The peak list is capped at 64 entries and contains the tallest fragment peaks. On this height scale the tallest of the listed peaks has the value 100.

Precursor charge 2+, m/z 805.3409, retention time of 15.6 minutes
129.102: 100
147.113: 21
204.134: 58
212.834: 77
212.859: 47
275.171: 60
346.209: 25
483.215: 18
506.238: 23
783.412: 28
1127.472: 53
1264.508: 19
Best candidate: C(cam)KGHSEEFEC(cam)AAGK
Match confidence: 0.99
Mods: carbamidomethylation on C1 and carbamidomethylation on C10; Elemental formula: C65H100N20O24S2; Error: +0.7 ppm; Bond coverage: 7 of 13; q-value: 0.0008; Protein: Uncharacterized protein (DPMN_031324, A0A9D4RH80); Order not shown by the fragments: C1-G3, S5-E9
Assigned peaks: 147.113 (y1 +K); 204.134 (y2 +G); 275.171 (y3 +A); 346.209 (y4 +A); 506.238 (y5 +C(cam)); 1127.472 (y10); 1264.508 (y11 +H); 483.215 (b4); 129.102 (y1-H2O)

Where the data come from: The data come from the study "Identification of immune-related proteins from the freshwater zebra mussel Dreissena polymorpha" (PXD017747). Organism(s): Dreissena polymorpha. The digesting enzyme was trypsin. For these measurements the instrument was Q Exactive HF.